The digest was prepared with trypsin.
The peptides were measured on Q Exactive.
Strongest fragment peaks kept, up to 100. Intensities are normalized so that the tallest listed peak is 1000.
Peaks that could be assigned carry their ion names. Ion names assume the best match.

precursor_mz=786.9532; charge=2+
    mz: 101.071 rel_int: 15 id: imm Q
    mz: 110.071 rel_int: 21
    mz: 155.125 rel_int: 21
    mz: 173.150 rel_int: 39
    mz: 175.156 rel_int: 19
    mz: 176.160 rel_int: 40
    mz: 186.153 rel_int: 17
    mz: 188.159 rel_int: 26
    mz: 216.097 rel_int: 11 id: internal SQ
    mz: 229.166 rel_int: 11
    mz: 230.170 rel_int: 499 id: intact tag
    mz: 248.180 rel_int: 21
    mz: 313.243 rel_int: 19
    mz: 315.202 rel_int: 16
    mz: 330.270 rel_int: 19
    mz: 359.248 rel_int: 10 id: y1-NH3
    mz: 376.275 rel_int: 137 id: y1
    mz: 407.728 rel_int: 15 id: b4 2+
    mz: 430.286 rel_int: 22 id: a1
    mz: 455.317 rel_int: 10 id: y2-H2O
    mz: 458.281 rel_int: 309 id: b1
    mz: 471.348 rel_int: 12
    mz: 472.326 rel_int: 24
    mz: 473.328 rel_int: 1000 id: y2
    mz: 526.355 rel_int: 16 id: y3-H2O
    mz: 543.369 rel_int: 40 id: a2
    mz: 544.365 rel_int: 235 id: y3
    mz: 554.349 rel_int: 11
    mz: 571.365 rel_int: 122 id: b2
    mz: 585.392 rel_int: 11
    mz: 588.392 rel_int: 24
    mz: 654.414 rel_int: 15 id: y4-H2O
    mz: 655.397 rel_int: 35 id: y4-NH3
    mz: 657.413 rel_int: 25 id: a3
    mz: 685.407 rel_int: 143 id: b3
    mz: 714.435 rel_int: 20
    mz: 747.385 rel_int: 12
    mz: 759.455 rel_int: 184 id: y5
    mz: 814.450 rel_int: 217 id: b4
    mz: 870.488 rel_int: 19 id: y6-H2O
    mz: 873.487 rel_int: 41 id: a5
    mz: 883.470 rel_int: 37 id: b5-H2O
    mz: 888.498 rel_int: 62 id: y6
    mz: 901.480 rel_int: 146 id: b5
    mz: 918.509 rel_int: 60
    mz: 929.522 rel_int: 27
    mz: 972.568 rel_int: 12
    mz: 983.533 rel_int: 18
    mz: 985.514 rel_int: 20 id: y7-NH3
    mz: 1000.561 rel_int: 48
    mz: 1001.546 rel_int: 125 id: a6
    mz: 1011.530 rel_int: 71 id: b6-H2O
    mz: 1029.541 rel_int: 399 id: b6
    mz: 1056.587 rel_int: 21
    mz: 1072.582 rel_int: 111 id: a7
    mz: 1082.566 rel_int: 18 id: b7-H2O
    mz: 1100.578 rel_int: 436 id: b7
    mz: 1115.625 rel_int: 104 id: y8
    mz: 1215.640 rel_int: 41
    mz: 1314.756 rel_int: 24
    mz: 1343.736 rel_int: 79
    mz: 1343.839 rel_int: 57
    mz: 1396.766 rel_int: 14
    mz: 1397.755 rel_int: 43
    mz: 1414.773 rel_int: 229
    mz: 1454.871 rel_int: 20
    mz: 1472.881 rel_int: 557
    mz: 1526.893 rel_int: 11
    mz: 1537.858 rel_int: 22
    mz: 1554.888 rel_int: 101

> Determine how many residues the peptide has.
9 amino acid residues.

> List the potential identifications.
1. (+229.16)-K(+100.02)LNESQAPK(+229.16) [0.90]

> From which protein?
Immunoglobulin G-binding protein A (spa, P38507), residues 145 to 153 (other genes whose proteins hold it: 27).

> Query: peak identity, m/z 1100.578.
Identity of m/z 1100.578: b7 - the first 7 residues (KLNESQA), charge 1+.

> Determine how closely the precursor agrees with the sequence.
m/z calculated: 786.9535. Resulting error: -0.4 ppm.

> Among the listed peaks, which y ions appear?
y1, y2, y3, y5, y6 and y8.